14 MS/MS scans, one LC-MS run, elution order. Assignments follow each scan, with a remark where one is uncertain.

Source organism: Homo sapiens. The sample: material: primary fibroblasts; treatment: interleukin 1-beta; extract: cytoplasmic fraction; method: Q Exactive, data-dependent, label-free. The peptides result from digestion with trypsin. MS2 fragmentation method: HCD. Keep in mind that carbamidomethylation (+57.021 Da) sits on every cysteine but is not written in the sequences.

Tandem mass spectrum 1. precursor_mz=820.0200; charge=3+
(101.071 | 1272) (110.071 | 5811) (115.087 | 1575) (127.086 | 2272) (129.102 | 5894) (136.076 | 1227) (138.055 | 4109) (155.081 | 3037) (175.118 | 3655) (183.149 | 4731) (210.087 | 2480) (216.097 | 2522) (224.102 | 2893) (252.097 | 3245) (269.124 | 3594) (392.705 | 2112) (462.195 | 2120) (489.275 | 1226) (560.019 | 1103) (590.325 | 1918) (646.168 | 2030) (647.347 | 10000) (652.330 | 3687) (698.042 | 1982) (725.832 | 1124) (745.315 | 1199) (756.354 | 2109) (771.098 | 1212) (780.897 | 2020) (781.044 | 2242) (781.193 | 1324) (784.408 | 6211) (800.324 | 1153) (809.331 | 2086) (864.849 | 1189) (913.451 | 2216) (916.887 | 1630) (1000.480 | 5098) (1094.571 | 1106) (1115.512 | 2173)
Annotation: 175.118 = y1 | 489.275 = y4 | 590.325 = y5 | 647.347 = y6 | 784.408 = y7 | 392.705 = y7^2 | 913.451 = y8 | 1000.480 = y9 | 1115.512 = y10 | 809.331 = y14^2 | 916.887 = y16^2 | 269.124 = b3 | 800.324 = y14-H2O^2 | 864.849 = y15-NH3^2 | 252.097 = b3-NH3 | 127.086 = internal GP-CO | 155.081 = internal GP | 216.097 = internal SQ | 101.071 = imm. Q | 110.071 = imm. H
Peptide: NGPLNESQEDEEDSEHGTSLNR isolated at M+1 0.90

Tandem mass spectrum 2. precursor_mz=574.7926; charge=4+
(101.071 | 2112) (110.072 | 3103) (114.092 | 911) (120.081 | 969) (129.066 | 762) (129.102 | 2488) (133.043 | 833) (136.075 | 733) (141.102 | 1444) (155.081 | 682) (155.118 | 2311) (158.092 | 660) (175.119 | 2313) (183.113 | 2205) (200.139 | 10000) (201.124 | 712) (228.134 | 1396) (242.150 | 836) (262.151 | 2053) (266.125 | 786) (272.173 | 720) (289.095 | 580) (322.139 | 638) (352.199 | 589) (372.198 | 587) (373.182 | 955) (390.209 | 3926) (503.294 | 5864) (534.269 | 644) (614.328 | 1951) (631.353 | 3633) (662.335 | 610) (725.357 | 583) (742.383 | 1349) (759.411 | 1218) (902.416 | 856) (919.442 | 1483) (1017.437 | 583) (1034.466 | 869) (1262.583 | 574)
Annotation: 175.119 = y1 | 262.151 = y2 | 390.209 = y3 | 503.294 = y4 | 631.353 = y5 | 759.411 = y6 | 919.442 = y7 | 1034.466 = y8 | 1262.583 = y10 | 228.134 = b2 | 158.092 = y1-NH3 | 372.198 = y3-H2O | 373.182 = y3-NH3 | 614.328 = y5-NH3 | 742.383 = y6-NH3 | 902.416 = y7-NH3 | 1017.437 = y8-NH3 | 200.139 = a2 | 242.150 = internal IQ | 266.125 = internal HQ | 289.095 = internal CQ | 352.199 = internal TLH | 101.071 = imm. Q | 110.072 = imm. H | 133.043 = imm. C(cam)
Peptide: NIQATLHQKDLDCQQLQSR 0.99

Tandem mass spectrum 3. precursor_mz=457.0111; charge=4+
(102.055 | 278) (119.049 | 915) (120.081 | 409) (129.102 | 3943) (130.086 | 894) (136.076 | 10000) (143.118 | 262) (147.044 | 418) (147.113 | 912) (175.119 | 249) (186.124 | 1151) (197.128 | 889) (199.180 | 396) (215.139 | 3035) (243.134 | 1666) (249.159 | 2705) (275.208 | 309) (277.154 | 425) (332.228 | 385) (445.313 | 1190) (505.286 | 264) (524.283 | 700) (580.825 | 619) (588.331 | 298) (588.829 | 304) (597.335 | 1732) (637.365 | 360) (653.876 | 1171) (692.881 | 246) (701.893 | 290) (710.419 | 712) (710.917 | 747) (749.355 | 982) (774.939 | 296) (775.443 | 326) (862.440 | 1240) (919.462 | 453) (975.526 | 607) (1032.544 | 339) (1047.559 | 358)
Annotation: 147.113 = y1 | 275.208 = y2 | 332.228 = y3 | 445.313 = y4 | 597.335 = y10^2 | 653.876 = y11^2 | 710.419 = y12^2 | 774.939 = y13^2 | 277.154 = b2 | 129.102 = y1-H2O | 130.086 = y1-NH3 | 588.331 = y10-H2O^2 | 249.159 = a2 | 186.124 = internal GK | 215.139 = internal LE-CO | 243.134 = internal LE | 505.286 = internal GYRK | 102.055 = imm. E | 136.076 = imm. Y | 588.829 = y10-H2O^2 iso1 | 710.917 = y12^2 iso1 | 775.443 = y13^2 iso1
Peptide: YLELLGYRKEDLGKK 0.99

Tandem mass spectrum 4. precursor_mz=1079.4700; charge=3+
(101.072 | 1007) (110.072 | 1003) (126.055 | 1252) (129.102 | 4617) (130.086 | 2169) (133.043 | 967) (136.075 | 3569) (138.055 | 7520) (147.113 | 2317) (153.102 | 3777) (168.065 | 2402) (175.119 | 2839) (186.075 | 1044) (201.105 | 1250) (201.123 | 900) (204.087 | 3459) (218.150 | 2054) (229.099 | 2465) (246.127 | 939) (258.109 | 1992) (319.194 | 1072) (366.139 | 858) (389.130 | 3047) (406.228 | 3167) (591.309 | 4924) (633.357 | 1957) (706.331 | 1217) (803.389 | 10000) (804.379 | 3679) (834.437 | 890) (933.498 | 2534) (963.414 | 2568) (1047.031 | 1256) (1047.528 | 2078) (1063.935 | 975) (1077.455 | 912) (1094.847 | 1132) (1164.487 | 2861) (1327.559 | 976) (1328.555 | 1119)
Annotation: 147.113 = y1 | 218.150 = y2 | 319.194 = y3 | 406.228 = y4 | 591.309 = y6 | 706.331 = y7 | 803.389 = y8 | 963.414 = y9 | 1077.455 = y10 | 1164.487 = y11 | 1327.559 = y12 | 633.357 = b5 | 834.437 = b7 | 933.498 = b8 | 129.102 = y1-H2O | 130.086 = y1-NH3 | 201.123 = y2-NH3 | 201.105 = internal PM-CO | 229.099 = internal PM | 258.109 = internal QE | 389.130 = internal PMC | 101.072 = imm. Q | 133.043 = imm. C(cam) | 136.075 = imm. Y | 1328.555 = y12 iso1
Peptide: KVYELSNVQEDSQPMCYSNCPDGQSTAK isolated at M+1 0.80

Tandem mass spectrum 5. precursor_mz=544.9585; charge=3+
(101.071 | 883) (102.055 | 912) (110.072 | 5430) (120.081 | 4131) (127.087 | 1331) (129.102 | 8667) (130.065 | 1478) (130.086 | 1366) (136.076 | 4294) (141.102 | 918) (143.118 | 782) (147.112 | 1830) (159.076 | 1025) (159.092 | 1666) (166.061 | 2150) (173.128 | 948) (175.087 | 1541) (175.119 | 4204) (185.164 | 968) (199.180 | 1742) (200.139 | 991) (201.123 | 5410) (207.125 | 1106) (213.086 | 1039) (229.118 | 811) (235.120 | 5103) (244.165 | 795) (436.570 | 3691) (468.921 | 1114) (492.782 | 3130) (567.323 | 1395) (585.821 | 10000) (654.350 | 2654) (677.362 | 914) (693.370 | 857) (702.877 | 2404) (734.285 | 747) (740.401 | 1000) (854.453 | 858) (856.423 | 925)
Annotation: 175.119 = y1 | 492.782 = y8^2 | 585.821 = y9^2 | 654.350 = y10^2 | 436.570 = y10^3 | 702.877 = y11^2 | 468.921 = y11^3 | 229.118 = b2 | 740.401 = y6-NH3 | 854.453 = y7-NH3 | 201.123 = a2 | 207.125 = internal PH-CO | 235.120 = internal PH | 102.055 = imm. E | 110.072 = imm. H | 159.092 = imm. W
Peptide: DIPHWLNPTRVER 0.90

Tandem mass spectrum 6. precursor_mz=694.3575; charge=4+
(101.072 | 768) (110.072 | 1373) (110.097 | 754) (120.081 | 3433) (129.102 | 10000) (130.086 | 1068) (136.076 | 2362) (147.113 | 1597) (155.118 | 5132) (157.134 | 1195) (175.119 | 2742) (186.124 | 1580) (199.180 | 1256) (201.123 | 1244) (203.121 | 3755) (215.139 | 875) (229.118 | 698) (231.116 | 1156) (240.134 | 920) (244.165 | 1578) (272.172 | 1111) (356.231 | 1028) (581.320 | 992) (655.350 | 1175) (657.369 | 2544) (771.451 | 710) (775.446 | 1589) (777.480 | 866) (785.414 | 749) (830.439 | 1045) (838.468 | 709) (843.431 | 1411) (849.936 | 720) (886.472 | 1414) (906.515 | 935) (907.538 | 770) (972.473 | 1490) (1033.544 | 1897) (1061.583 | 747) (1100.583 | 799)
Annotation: 147.113 = y1 | 657.369 = y6 | 843.431 = y8 | 972.473 = y9 | 785.414 = y14^2 | 849.936 = y15^2 | 231.116 = b2 | 129.102 = y1-H2O | 130.086 = y1-NH3 | 186.124 = y2-H2O | 203.121 = a2 | 356.231 = internal AGKV
Peptide: VMAGKVEM(+15.99)TLEILNEKEADERPAGK 0.85

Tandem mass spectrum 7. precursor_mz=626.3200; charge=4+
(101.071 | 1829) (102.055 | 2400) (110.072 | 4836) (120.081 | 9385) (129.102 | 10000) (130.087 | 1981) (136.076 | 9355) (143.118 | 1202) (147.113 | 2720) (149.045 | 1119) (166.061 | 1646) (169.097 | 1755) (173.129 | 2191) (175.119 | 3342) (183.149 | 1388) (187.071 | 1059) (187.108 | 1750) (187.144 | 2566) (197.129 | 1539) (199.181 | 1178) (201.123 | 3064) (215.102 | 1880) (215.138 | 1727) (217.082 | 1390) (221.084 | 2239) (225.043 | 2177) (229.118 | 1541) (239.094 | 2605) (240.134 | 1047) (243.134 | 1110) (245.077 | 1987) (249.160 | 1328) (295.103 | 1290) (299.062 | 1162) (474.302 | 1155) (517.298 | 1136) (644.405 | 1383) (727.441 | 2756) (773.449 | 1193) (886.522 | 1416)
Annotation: 147.113 = y1 | 474.302 = y4 | 644.405 = y6 | 773.449 = y7 | 886.522 = y8 | 215.102 = b2 | 129.102 = y1-H2O | 130.087 = y1-NH3 | 201.123 = y2-NH3 | 187.108 = a2 | 101.071 = imm. Q | 102.055 = imm. E
Peptide: VDELTCEKDVLQGELEAVKQAK 0.90

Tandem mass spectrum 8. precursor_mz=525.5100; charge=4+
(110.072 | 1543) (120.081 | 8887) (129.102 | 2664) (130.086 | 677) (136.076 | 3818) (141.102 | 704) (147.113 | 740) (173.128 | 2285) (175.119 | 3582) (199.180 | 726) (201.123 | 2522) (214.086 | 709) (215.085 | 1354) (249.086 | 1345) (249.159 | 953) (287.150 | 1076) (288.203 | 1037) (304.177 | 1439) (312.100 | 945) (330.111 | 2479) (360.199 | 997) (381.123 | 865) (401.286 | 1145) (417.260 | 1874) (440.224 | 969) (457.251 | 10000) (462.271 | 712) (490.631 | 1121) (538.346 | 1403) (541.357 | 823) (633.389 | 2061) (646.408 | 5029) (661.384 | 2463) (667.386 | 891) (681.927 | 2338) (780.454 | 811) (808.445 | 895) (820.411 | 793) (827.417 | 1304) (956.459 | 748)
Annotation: 175.119 = y1 | 288.203 = y2 | 401.286 = y3 | 538.346 = y4 | 667.386 = y5 | 827.417 = y6 | 956.459 = y7 | 304.177 = b2 | 417.260 = b3 | 661.384 = b5 | 808.445 = b6 | 287.150 = b2-NH3 | 633.389 = a5 | 780.454 = a6 | 110.072 = imm. H | 120.081 = imm. F
Peptide: FRIPFFM(+15.99)STECEHLIR 0.99

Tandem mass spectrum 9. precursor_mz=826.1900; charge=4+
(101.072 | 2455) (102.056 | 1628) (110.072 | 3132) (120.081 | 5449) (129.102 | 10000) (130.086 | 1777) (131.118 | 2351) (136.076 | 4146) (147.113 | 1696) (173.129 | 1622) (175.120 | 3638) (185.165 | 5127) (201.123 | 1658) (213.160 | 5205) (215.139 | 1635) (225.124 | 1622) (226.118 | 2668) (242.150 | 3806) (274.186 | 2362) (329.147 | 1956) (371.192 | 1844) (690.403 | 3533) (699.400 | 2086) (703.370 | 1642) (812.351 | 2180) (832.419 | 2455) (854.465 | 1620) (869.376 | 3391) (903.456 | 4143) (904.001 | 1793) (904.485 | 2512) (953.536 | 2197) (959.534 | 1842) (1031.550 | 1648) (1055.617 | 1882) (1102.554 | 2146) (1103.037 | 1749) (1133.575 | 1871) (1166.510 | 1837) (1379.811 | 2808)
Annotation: 147.113 = y1 | 1055.617 = y9 | 1379.811 = y12 | 690.403 = y12^2 | 854.465 = y15^2 | 904.001 = y16^2 | 953.536 = y17^2 | 812.351 = b7 | 869.376 = b8 | 129.102 = y1-H2O | 130.086 = y1-NH3 | 1166.510 = b11-H2O | 329.147 = internal QEA | 101.072 = imm. Q | 102.056 = imm. E
Peptide: DRPQEADGIDSVIVVDNVPQVGPDRLEKLK 0.90

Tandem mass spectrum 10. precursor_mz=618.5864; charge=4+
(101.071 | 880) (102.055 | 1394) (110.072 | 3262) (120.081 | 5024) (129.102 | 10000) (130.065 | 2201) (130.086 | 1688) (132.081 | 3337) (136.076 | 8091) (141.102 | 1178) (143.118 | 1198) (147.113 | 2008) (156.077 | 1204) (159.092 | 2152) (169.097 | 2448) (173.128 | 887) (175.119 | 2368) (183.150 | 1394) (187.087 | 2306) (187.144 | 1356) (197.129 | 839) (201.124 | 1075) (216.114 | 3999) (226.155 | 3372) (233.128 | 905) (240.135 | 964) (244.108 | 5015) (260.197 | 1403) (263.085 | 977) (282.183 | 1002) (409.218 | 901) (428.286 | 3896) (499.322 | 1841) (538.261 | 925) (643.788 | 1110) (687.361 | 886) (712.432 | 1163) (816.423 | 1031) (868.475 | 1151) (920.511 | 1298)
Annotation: 147.113 = y1 | 260.197 = y2 | 428.286 = y4 | 499.322 = y5 | 712.432 = y8 | 920.511 = y17^2 | 244.108 = b2 | 129.102 = y1-H2O | 130.086 = y1-NH3 | 216.114 = a2 | 240.135 = internal APA | 282.183 = internal PAL | 136.076 = imm. Y | 159.092 = imm. W
Peptide: GWYPKPLTVWRDPYGGVAPALK 0.90

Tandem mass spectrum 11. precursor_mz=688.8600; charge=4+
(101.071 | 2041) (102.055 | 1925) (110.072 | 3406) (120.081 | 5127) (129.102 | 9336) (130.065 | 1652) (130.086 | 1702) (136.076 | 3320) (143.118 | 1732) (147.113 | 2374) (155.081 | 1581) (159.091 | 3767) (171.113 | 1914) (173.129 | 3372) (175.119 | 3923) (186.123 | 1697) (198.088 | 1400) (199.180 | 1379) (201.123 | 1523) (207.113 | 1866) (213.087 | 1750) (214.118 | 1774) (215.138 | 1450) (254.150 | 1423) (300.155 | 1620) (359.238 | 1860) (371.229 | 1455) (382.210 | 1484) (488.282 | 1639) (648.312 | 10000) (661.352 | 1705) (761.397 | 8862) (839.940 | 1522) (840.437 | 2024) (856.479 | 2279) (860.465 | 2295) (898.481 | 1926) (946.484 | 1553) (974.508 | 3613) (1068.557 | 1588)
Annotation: 175.119 = y1 | 359.238 = y3 | 488.282 = y4 | 648.312 = y5 | 761.397 = y6 | 860.465 = y7 | 974.508 = y8 | 371.229 = b3 | 856.479 = b7 | 1068.557 = b9 | 661.352 = b12^2 | 254.150 = internal PGV | 102.055 = imm. E
Peptide: LKEKLEDPDPGVQ(+0.98)SAAVNVICELAR 0.55; alternatively LKEKLEDPDPGVQSAAVNVICELAR isolated at M+1 0.40

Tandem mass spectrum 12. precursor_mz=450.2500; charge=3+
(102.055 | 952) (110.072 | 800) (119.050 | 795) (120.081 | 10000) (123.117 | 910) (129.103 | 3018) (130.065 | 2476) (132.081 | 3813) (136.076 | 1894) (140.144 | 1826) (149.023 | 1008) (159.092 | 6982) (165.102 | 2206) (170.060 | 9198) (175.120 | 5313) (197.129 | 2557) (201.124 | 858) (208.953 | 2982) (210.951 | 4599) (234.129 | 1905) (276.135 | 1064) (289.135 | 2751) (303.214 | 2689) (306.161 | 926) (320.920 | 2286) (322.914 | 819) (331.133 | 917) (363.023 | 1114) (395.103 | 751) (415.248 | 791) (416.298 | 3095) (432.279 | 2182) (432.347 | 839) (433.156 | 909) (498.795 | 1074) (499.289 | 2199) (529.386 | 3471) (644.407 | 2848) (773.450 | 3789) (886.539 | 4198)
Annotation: 175.120 = y1 | 303.214 = y2 | 416.298 = y3 | 529.386 = y4 | 644.407 = y5 | 773.450 = y6 | 886.539 = y7 | 498.795 = y8-H2O^2 | 499.289 = y8-NH3^2 | 306.161 = a2 | 276.135 = internal FQ | 102.055 = imm. E | 120.081 = imm. F | 159.092 = imm. W
Peptide: WFQLEDLIKR isolated at M+1 0.80; alternatively WFQ(+0.98)LEDLIKR 0.10

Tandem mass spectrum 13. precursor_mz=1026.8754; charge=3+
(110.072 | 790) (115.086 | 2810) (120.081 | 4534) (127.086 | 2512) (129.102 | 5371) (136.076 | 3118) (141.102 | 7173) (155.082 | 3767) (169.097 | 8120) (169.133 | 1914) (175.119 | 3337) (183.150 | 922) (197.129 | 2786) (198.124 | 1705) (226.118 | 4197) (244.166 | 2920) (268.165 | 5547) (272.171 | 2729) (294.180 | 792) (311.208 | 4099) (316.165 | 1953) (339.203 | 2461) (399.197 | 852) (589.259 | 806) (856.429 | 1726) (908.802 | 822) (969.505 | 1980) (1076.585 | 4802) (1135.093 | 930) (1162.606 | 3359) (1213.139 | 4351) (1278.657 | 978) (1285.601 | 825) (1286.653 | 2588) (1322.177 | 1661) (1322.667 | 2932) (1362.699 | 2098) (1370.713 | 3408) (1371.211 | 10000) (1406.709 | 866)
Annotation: 175.119 = y1 | 856.429 = y7 | 1285.601 = y11 | 969.505 = y17^2 | 1076.585 = y19^2 | 1162.606 = y21^2 | 1213.139 = y22^2 | 1286.653 = y23^2 | 1322.177 = y24^2 | 1370.713 = y25^2 | 268.165 = b3 | 339.203 = b4 | 311.208 = a4 | 226.118 = internal GPA | 316.165 = internal PAF | 589.259 = internal PAFTGD | 120.081 = imm. F | 136.076 = imm. Y | 1371.211 = y25^2 iso1
Peptide: IGPAPAFTGDTIALNIIKGNEEGYFGTRR 0.90

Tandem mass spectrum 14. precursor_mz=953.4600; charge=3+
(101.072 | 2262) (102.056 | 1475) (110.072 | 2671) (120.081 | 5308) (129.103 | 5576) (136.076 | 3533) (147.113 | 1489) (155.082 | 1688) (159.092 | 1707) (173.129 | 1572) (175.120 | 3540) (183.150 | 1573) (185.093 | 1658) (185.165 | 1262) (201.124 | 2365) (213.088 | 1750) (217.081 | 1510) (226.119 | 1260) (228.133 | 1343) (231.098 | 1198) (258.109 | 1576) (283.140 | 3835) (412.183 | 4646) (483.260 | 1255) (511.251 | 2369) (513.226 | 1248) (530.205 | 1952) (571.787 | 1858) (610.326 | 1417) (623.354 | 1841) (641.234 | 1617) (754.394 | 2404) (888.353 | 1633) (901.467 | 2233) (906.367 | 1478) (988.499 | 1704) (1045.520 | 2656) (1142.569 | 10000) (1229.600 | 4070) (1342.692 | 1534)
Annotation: 175.120 = y1 | 623.354 = y5 | 754.394 = y6 | 901.467 = y7 | 988.499 = y8 | 1045.520 = y9 | 1142.569 = y10 | 571.787 = y10^2 | 1229.600 = y11 | 1342.692 = y12 | 231.098 = b2 | 906.367 = b8 | 213.088 = b2-H2O | 530.205 = b5-H2O | 888.353 = b8-H2O | 102.056 = a1 | 155.082 = internal PG | 173.129 = internal LS-CO | 185.093 = internal SP | 201.124 = internal LS | 217.081 = internal TD | 258.109 = internal EQ | 283.140 = internal PGQ | 412.183 = internal PGQE | 511.251 = internal PGQEV | 610.326 = internal PGQEVV | 101.072 = imm. Q | 120.081 = imm. F
Peptide: ETTDTEQTPGQEVVLSPGSFMSITFR isolated at M+1 0.90